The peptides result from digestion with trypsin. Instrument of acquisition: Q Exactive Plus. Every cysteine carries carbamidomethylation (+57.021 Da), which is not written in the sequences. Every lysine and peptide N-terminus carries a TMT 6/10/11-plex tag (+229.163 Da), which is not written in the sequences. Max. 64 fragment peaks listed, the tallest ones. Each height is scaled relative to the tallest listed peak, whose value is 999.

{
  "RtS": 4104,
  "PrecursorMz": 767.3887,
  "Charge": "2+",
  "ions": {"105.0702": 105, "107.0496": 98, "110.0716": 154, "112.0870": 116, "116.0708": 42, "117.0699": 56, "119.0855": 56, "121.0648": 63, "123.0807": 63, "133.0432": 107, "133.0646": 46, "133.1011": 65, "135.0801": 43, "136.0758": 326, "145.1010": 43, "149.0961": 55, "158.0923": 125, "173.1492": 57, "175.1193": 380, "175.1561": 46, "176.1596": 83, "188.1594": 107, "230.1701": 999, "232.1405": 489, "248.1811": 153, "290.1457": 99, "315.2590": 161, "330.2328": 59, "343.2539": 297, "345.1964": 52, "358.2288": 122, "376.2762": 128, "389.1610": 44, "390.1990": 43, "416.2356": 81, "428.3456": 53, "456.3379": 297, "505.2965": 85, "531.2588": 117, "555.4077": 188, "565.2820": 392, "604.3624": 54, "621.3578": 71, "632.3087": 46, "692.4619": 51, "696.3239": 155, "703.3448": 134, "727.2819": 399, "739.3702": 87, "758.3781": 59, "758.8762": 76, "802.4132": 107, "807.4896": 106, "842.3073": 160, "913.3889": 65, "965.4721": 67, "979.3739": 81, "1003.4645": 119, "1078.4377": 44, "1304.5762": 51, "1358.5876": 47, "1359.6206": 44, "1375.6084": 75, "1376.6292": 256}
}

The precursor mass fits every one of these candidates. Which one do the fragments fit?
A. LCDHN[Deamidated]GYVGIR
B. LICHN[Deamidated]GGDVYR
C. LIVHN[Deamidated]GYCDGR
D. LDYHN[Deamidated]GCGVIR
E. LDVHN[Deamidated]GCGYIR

Option C.

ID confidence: almost certain
Peak assignments: 110.0716 [H immonium], 112.0870 [R-NH3 immonium], 133.0432 [C(cam) immonium], 136.0758 [Y immonium], 158.0923 [y1-NH3], 175.1193 [y1], 230.1701 [tag ion], 232.1405 [y2], 315.2590 [a1], 343.2539 [b1], 428.3456 [a2], 456.3379 [b2], 555.4077 [b3], 692.4619 [b4], 727.2819 [y6], 758.3781 [p-H2O++], 758.8762 [p-NH3++], 807.4896 [b5], 842.3073 [y7], 979.3739 [y8], 1078.4377 [y9]